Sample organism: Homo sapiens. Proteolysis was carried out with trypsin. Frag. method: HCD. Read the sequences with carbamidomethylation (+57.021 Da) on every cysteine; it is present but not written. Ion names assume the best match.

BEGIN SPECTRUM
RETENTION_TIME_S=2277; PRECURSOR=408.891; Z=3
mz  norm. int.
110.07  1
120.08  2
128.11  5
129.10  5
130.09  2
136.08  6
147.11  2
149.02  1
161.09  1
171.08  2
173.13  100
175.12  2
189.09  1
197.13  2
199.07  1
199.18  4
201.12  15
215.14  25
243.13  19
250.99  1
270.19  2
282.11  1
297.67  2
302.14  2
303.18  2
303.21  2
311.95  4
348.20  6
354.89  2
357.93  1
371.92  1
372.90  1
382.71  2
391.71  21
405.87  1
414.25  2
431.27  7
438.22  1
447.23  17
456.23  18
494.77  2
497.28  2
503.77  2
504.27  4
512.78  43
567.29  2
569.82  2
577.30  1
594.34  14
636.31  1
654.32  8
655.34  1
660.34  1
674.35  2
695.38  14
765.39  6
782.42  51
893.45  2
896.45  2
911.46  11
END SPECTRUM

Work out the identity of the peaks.
147.11,y1
303.21,y2
431.27,y3
594.34,y4
297.67,y4++
695.38,y5
348.20,y5++
782.42,y6
391.71,y6++
911.46,y7
456.23,y7++
512.78,y8++
201.12,b2
129.10,y1-H2O
130.09,y1-NH3
414.25,y3-NH3
765.39,y6-NH3
382.71,y6-H2O++
893.45,y7-H2O
447.23,y7-H2O++
503.77,y8-H2O++
173.13,a2
161.09,internal ST-CO
171.08,internal ST-H2O
189.09,internal ST
215.14,internal LE-CO
243.13,internal LE
136.08,imm. Y

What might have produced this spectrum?
SLLESTYQRK
ID confidence: very high
Next best: -

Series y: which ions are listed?
y1, y2, y3, y4, y5, y6, y7 and y8.